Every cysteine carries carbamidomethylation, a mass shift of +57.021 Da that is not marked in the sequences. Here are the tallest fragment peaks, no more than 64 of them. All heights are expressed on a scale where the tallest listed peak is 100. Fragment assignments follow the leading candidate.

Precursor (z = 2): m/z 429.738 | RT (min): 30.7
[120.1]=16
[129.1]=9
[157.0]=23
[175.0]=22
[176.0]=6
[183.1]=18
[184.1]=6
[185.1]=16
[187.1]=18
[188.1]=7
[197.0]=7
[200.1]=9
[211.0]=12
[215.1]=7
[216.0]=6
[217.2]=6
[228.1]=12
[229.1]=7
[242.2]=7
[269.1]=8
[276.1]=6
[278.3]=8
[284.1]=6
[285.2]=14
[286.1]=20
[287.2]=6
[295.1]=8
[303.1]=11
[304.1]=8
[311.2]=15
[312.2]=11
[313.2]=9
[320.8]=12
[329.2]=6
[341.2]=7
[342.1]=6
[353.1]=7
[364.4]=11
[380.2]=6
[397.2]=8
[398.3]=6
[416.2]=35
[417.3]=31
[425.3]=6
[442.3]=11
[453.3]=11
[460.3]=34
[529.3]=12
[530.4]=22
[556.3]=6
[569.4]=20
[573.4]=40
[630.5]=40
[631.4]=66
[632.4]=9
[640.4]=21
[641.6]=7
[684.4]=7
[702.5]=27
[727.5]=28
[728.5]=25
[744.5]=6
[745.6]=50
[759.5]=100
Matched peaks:
- 185.1: y1+ +R(+10.01)
- 460.3: y3+ +FQ
- 573.4: y4+ +L
- 702.5: y5+ +E
- 759.5: y6+ +G
- 157.0: b2+ +VG
- 286.1: b3+ +E
- 442.3: y3-H2O+
- 556.3: y4-NH3+
- 684.4: y5-H2O+
- 129.1: a2+
- 120.1: imm(F)
ID: VGELFQR(+10.01) (confidence 0.99)
Modifications: a heavy SILAC label on R7 | Protein: Alpha-internexin (INA, Q16352) | Taxon: Homo sapiens | Observed mass: 857.461 Da | Residues the ladder does not order: F5-Q6

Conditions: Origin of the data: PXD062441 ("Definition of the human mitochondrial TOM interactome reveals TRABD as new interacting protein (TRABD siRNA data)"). Sample species: Homo sapiens. The sample: strain: HEK293 Flp-In T-REx; material: whole cell lysate; medium: SILAC DMEM high glucose with 10% dialyzed FBS; time: 72 h after siRNA transfection; silac mix: TRABD siRNA versus non-targeting siRNA. The enzyme used for digestion was trypsin. Run on Orbitrap Ascend, fragmented with HCD. MS2 resolution: low (0.5 m/z tolerance).